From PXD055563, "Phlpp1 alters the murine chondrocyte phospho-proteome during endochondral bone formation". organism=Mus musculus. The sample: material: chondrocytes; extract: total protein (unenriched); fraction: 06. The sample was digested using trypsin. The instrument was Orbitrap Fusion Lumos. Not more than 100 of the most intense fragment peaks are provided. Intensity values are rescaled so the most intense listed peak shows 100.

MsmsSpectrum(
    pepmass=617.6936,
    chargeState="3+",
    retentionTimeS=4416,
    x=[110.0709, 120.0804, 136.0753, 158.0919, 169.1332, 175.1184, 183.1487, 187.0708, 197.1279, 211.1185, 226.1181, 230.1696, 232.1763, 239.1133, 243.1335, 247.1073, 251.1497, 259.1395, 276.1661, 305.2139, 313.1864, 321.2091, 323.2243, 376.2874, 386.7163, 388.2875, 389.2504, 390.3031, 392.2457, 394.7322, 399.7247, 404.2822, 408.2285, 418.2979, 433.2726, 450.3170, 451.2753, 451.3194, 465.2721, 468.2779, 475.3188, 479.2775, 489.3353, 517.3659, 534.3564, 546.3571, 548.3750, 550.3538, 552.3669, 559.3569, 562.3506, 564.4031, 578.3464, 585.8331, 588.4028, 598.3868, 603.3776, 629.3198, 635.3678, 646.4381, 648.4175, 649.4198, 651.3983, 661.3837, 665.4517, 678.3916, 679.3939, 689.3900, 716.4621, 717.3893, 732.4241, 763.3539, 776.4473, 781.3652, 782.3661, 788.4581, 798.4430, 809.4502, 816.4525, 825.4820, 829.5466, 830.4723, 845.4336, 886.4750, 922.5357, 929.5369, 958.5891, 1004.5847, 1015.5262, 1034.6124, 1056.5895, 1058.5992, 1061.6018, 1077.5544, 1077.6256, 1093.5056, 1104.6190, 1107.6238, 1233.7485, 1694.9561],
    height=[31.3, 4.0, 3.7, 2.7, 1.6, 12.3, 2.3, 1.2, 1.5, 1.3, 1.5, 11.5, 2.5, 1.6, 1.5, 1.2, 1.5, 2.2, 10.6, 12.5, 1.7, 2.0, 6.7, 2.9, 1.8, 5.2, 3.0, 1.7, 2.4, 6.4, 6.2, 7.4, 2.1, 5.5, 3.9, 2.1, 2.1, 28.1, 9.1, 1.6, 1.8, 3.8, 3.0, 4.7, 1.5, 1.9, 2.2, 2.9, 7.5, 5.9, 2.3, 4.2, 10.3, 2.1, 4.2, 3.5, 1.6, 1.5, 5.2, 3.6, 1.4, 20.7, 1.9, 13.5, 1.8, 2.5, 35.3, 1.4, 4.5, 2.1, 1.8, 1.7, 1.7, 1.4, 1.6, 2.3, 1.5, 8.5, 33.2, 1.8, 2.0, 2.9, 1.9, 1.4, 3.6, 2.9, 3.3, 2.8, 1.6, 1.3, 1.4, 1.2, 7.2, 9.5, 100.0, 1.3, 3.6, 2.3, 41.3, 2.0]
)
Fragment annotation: 451.3194 [y1]; 552.3669 [y2]; 649.4198 [y3]; 809.4502 [y4]; 922.5357 [y5]; 392.2457 [b1]; 479.2775 [b2]; 578.3464 [b3]; 679.3939 [b4]; 816.4525 [b5]; 929.5369 [b6]; 465.2721 [b6²⁺]; 534.3564 [y2-H2O]; 678.3916 [y9-NH3²⁺]; 661.3837 [b4-H2O]; 798.4430 [b5-H2O]; 399.7247 [b5-H2O²⁺]; 550.3538 [a3]; 651.3983 [a4]; 788.4581 [a5]; 110.0709 [immonium H]; 305.2139 [intact tag]
ID: [TMTpro]-SSVTHLLC[Carbamidomethyl]PTK[TMTpro] - 0.99
Theoretical neutral mass: 1850.0581 Da; Matched intensity: 39%; Cleavages seen: 10 of 10; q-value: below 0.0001; Protein's organism: Mus musculus; Residues whose order the peaks leave open: none